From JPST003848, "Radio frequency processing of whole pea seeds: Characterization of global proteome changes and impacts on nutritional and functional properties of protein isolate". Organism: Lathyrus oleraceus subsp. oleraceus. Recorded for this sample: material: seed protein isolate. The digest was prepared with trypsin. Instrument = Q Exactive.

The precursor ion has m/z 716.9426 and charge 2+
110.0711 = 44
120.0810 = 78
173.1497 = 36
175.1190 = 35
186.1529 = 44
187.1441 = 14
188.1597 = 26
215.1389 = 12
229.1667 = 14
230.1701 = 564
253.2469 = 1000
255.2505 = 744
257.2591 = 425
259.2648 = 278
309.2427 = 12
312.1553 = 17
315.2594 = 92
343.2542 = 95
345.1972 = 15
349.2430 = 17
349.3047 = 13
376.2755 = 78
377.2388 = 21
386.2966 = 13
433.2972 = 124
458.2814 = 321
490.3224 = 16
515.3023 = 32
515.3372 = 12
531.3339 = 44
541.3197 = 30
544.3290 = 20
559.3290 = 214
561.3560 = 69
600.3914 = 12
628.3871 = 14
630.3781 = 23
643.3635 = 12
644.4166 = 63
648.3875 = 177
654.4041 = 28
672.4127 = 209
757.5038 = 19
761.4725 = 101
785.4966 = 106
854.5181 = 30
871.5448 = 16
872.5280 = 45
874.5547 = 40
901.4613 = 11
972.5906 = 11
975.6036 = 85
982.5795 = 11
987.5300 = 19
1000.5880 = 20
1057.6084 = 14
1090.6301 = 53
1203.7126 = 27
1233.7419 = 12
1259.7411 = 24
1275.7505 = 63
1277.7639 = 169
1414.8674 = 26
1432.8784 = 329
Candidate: [TMT6plex]-LDTLLSQGK[TMT6plex]
Match probability: 0.99
Modified residues: a TMT 6/10/11-plex tag on the N-terminus and a TMT 6/10/11-plex tag on K9
Formula: C58[13C]8H115N13[15N]2O19
Monoisotopic mass: 1431.8703 Da
Precursor error: +0.3 ppm
Share of listed intensity explained: 48%
Bond coverage: 8 of 8
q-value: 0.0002
Species: Pisum sativum
Observed mass: 1431.871 Da
Fragment assignments:
y1 376.2755
y2 433.2972
y3 561.3560
y4 648.3875
y5 761.4725
y6 874.5547
y7 975.6036
y8 1090.6301
b1 343.2542
b2 458.2814
b3 559.3290
b4 672.4127
b5 785.4966
b6 872.5280
b7 1000.5880
b8 1057.6084
y3-NH3 544.3290
y4-H2O 630.3781
b3-H2O 541.3197
b4-H2O 654.4041
b6-H2O 854.5181
b7-H2O 982.5795
a1 315.2594
a3 531.3339
a4 644.4166
a5 757.5038
a7 972.5906
parent 1432.8784
whole tag 230.1701